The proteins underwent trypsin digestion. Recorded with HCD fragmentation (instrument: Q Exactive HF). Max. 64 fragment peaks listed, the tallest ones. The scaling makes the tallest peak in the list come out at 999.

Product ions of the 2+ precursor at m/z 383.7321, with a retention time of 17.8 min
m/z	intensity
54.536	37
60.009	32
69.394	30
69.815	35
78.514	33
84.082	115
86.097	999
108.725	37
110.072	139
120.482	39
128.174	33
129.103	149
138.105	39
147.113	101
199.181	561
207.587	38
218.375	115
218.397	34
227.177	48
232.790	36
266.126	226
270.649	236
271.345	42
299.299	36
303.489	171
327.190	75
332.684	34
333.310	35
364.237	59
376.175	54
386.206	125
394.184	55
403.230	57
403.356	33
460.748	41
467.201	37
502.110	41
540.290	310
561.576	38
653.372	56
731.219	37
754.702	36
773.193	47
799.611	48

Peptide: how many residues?
Length: 7 residues.

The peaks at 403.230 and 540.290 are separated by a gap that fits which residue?
Delta = 137.060; match: histidine (H) (residue mass 137.059).

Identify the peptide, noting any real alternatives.
LIHAANK (probable)

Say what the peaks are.
147.113 = y(1) | 403.230 = y(4) | 540.290 = y(5) | 270.649 = y(5)++ | 653.372 = y(6) | 327.190 = y(6)++ | 227.177 = b(2) | 364.237 = b(3) | 129.103 = y(1)-H2O | 386.206 = y(4)-NH3 | 199.181 = a(2) | 394.184 = internal HAAN | 84.082 = imm. K-NH3 | 86.097 = imm. L/I | 110.072 = imm. H

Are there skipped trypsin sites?
No missed cleavages.

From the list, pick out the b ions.
b2 and b3.

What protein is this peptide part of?
SD03967p (ABCG1, Q8T9E6), residues 374 to 380 (shared; other genes: 1).

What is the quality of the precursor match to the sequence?
The calculated m/z equals 383.7321; accordingly, the error equals -0.1 ppm.